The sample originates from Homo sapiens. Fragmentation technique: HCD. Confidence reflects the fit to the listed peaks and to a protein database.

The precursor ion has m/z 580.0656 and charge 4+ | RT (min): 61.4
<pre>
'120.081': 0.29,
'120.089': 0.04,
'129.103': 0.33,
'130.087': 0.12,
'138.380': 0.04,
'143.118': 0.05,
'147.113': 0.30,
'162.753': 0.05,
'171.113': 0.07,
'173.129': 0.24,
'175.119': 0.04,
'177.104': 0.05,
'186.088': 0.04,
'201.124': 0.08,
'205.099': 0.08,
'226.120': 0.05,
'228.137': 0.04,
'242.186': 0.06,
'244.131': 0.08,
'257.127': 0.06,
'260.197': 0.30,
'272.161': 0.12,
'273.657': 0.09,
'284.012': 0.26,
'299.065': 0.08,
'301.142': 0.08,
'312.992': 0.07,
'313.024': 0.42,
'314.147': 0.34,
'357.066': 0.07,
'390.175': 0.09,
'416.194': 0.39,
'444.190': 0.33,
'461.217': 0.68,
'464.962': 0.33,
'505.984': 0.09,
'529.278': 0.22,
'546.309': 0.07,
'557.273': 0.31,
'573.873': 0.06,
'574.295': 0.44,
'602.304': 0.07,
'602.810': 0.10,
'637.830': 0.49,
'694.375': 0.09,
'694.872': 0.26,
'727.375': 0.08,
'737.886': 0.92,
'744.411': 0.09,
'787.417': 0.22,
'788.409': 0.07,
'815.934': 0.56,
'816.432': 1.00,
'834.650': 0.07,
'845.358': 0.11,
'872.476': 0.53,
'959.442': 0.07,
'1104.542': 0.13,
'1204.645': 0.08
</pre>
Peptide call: FGANAILGVSLAVC(cam)KAGAAEREL
How sure: very strong
PTMs: carbamidomethylation on C14
Cleavages seen: 12 of 22
Protein's organism: Homo sapiens
Observed mass: 2316.233 Da
Peaks accounted for: 120.081 immonium F | 143.118 internal LG-28 | 171.113 internal LG | 173.129 internal SL-28 | 177.104 a2 | 186.088 internal AN | 201.124 internal SL | 205.099 b2 | 226.120 internal GVS-18 | 244.131 internal GVS | 257.127 internal ANA | 272.161 internal SLA | 314.147 internal GANA | 390.175 b4 | 444.190 b5-17 | 461.217 b5 | 557.273 b6-17 | 574.295 b6 | 602.304 y11(2+) | 602.810 y11(2+) M+1 | 637.830 y12(2+) | 694.375 y13(2+) | 727.375 b8-17 | 737.886 y14(2+) | 744.411 b8 | 787.417 y15(2+) | 815.934 y16(2+) | 816.432 y8 | 872.476 y17(2+) | 1104.542 y10